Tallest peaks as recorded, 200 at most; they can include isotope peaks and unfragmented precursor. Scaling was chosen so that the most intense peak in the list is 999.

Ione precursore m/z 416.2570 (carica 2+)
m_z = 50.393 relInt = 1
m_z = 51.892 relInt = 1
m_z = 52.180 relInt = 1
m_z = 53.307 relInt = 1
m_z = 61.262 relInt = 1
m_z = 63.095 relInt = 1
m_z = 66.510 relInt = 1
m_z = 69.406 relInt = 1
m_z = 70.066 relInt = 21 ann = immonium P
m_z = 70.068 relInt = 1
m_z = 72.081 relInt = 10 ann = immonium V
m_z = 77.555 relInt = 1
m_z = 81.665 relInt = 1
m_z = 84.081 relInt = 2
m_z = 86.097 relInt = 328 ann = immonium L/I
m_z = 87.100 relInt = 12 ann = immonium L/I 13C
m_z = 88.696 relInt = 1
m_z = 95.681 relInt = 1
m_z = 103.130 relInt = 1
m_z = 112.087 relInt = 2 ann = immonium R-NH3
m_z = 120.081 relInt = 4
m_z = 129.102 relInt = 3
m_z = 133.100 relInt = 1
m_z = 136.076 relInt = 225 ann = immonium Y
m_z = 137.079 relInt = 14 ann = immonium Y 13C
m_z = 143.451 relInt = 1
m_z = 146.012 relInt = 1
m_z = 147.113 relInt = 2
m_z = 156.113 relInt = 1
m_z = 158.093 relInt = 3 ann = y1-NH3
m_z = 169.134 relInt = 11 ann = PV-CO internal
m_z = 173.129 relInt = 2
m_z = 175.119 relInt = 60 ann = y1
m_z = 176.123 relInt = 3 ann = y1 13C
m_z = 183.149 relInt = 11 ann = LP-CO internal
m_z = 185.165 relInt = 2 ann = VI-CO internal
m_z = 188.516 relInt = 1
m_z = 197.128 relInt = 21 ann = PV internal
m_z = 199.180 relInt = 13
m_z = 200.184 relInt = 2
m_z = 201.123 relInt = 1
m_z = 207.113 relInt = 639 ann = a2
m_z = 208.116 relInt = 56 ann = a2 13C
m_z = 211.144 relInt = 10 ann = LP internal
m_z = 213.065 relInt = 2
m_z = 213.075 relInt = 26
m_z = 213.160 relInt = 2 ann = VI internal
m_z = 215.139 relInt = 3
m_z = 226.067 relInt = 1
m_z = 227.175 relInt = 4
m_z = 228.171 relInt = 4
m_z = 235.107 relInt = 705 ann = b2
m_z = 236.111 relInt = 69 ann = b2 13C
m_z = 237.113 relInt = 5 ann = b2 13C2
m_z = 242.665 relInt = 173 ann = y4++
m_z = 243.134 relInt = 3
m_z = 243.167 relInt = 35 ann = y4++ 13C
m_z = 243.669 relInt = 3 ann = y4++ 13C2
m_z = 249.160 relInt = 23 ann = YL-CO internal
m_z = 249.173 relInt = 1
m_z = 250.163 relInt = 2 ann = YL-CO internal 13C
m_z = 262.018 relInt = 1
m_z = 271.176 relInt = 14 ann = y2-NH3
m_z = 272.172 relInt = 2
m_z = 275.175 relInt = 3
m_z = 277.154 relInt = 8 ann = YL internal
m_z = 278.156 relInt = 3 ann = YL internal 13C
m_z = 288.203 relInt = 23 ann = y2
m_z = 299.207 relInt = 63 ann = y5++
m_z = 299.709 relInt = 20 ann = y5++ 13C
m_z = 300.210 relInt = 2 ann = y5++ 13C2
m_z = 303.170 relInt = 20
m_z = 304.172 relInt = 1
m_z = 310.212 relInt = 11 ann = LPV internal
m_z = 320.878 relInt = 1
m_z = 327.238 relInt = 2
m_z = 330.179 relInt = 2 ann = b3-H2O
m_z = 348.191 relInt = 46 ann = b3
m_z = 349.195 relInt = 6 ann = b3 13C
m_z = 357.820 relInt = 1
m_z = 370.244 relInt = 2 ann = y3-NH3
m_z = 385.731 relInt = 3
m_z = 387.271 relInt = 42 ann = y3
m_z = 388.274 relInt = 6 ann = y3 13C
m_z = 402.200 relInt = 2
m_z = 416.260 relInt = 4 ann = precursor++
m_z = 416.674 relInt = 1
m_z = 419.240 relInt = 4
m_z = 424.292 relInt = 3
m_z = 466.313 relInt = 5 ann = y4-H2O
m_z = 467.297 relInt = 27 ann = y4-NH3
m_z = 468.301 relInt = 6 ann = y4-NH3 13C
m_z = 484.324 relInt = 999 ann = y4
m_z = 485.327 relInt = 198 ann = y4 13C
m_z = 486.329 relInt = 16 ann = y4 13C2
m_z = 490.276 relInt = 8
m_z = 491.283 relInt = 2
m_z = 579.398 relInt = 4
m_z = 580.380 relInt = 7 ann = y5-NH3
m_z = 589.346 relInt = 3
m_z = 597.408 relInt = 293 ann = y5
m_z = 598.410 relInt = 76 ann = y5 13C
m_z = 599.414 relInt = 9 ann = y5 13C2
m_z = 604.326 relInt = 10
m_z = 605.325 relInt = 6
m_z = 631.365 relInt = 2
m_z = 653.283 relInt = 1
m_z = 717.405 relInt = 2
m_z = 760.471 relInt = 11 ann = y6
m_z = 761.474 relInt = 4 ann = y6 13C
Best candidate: AYLPVIR
How sure: confident, 99%
Alternatives: none
Mods: none
Calculated monoisotopic mass: 830.5014 Da
Error: -2.4 ppm
Explained intensity: 96%
Cleavages seen: 6 of 6
Source protein: glutamine--fructose-6-phosphate transaminase (isomerizing) (CNAG_01164, J9VNJ0)
Protein positions: 383-389
Organism: Cryptococcus neoformans
Neutral mass: 830.499 Da
Order taken from the database: none

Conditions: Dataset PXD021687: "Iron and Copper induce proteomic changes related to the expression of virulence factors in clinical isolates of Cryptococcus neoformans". Sample source (organism): Cryptococcus neoformans VNI. The sample: strain: clinical isolate 2807 (VNI); material: cytoplasmic protein extract of yeast cells; medium: minimal medium. The digesting enzyme was trypsin. The spectra were recorded on Q Exactive HF.